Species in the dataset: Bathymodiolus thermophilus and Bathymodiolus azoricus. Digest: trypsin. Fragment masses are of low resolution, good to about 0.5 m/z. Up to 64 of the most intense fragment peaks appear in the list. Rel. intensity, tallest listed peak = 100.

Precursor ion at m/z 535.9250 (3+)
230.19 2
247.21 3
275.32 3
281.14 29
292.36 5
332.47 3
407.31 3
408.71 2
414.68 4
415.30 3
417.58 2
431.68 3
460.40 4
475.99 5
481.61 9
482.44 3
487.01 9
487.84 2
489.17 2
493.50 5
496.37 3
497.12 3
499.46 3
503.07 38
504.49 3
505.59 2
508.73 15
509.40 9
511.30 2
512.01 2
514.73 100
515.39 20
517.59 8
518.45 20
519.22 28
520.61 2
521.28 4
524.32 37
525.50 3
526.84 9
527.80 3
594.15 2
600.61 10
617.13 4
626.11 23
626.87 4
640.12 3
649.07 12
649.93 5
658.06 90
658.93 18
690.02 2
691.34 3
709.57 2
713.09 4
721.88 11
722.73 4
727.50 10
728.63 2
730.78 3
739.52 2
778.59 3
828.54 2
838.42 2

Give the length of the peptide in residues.
14 residues in total.

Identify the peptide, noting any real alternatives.
YKDNLGSTGTM[Oxidation]M[Oxidation]KK (firm, 99%)

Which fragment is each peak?
407.31 (b(3)), 414.68 (y(7)(2+)), 487.01 (y(9)(2+)), 519.22 (b(10)(2+)), 521.28 (b(4)), 600.61 (y(11)(2+)), 658.06 (y(12)(2+)), 691.34 (b(6)), 727.50 (y(6)), 728.63 (y(6) M+1), 828.54 (y(7))

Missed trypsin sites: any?
2 altogether: after K2 and K13.

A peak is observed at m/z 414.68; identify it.
It is y(7)(2+) at m/z 414.68: the last 7 residues (TGTMMKK), charge 2+.

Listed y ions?
y6, y7, y9, y11 and y12.